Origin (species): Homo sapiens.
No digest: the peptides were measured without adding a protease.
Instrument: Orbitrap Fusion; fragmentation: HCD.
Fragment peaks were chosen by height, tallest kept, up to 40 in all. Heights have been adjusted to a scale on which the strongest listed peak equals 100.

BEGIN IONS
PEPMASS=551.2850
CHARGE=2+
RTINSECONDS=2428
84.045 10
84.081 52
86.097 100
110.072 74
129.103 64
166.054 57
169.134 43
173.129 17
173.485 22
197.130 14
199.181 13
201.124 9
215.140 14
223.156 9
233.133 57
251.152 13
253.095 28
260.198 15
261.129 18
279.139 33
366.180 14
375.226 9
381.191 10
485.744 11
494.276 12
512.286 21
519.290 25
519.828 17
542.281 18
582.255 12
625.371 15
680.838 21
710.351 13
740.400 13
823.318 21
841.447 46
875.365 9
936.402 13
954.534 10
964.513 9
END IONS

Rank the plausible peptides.
M(+15.99)LTDIHDKL
Probability: 0.99

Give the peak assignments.
m/z 84.081: K-NH3 immonium
m/z 86.097: L/I immonium
m/z 110.072: H immonium
m/z 197.130: b2-CH4SO
m/z 215.140: int LT
m/z 223.156: int IH-CO
m/z 233.133: a2
m/z 251.152: int IH
m/z 253.095: int HD
m/z 260.198: y2
m/z 261.129: b2
m/z 366.180: int DIH
m/z 375.226: y3
m/z 381.191: int HDK
m/z 485.744: b8²⁺
m/z 494.276: y4-H2O
m/z 512.286: y4
m/z 519.290: precursor-CH4SO²⁺
m/z 542.281: precursor-H2O²⁺
m/z 625.371: y5
m/z 740.400: y6
m/z 841.447: y7
m/z 954.534: y8

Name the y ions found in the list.
y2, y3, y4, y5, y6, y7 and y8.

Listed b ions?
b2 and b8.